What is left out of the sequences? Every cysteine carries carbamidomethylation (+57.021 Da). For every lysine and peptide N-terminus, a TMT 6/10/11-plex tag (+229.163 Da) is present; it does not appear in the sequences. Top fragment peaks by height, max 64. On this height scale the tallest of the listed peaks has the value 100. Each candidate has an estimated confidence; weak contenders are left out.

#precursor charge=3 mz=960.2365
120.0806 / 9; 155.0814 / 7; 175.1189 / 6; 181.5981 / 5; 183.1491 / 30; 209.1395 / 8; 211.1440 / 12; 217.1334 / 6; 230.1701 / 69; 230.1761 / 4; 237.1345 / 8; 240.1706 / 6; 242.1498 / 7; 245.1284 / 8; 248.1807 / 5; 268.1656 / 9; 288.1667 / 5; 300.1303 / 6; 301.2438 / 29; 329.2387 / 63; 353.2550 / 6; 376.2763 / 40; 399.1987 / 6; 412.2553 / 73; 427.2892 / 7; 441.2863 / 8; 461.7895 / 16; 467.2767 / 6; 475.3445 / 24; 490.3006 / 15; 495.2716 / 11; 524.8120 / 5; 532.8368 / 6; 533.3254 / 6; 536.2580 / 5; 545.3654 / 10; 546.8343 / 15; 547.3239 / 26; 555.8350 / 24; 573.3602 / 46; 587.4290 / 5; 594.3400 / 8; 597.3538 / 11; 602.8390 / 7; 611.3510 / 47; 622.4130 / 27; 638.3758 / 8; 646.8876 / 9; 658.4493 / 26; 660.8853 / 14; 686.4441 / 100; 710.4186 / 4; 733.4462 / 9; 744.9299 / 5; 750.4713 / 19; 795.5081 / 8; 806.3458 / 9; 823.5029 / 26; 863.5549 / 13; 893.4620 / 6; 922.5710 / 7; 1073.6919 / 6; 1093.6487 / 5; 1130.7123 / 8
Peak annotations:
- 120.0806: F immonium
- 155.0814: GP internal
- 183.1491: PI-CO internal
- 209.1395: HV-CO internal
- 211.1440: PI internal
- 217.1334: PF-CO internal
- 230.1701: whole tag
- 237.1345: HV internal
- 242.1498: IQ internal
- 245.1284: PF internal
- 268.1656: LGP internal
- 300.1303: GNQ internal
- 301.2438: a1
- 329.2387: b1
- 376.2763: y1
- 399.1987: VGNQ internal
- 412.2553: b5++
- 461.7895: b6++
- 475.3445: y2
- 490.3006: b7++
- 495.2716: PFIH internal
- 545.3654: a3
- 547.3239: b8++
- 573.3602: b3
- 594.3400: PFIHV internal
- 602.8390: b9-NH3++
- 611.3510: b9++
- 622.4130: y3
- 658.4493: a4
- 660.8853: b10++
- 686.4441: b4
- 710.4186: b11++
- 733.4462: y4-NH3
- 744.9299: b12-H2O++
- 750.4713: y4
- 795.5081: a5
- 823.5029: b5
- 863.5549: y5
- 922.5710: b6
- 1073.6919: y7
- 1130.7123: y8
First choice: VPFIHVGNQVVSELGPIIQFVK (firm, 99%)
Modified residues: only the fixed ones
Chemical formula: C131[13C]8H222N30[15N]2O33
Theoretical neutral mass: 2877.6886 Da
Precursor error: -0.3 ppm
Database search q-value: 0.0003
Protein: Metaxin 2 (Mtx2, A0A8I5ZX94)
Observed mass: 2877.688 Da

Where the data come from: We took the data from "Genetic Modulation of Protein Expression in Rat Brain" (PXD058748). The sample comes from Rattus norvegicus. Sample details: material: whole brain. The proteins underwent trypsin digestion. Run on Orbitrap Fusion, fragmented with HCD.